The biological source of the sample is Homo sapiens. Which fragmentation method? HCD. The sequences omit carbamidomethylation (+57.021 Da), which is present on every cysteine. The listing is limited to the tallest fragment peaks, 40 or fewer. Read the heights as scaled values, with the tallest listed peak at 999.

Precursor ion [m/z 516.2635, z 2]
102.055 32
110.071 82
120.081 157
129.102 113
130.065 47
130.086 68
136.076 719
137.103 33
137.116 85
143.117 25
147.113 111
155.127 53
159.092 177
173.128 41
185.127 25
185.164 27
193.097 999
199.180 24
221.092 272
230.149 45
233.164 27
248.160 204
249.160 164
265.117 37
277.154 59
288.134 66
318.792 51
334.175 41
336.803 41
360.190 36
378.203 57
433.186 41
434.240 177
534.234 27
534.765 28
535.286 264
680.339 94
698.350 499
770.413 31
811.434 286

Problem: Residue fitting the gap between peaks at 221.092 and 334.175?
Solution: The step is 113.083; leucine or isoleucine (L/I) has residue mass 113.084 and matches it.

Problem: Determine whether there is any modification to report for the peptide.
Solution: No reportable modification.

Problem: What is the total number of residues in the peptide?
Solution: Peptide length = 8 residues.

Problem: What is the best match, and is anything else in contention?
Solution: GYIYTWTK
Chance of being right: 99%

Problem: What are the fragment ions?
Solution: [(129.10, "y1-H2O"), (130.09, "y1-NH3"), (136.08, "imm. Y"), (147.11, "y1"), (159.09, "imm. W"), (193.10, "a2"), (221.09, "b2"), (230.15, "y2-H2O"), (248.16, "y2"), (249.16, "YI-CO internal"), (265.12, "YT internal"), (277.15, "YI internal"), (288.13, "TW internal"), (334.18, "b3"), (360.19, "IYT-H2O internal"), (378.20, "IYT internal"), (434.24, "y3"), (535.29, "y4"), (680.34, "y5-H2O"), (698.35, "y5"), (811.43, "y6")]

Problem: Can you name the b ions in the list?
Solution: b2 and b3.

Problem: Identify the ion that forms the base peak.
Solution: The signal at m/z 193.097 corresponds to a2, namely the first 2 residues (GY), charge 1+, minus CO.

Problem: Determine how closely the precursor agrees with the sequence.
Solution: Calc. m/z 516.2635, error +0.1 ppm.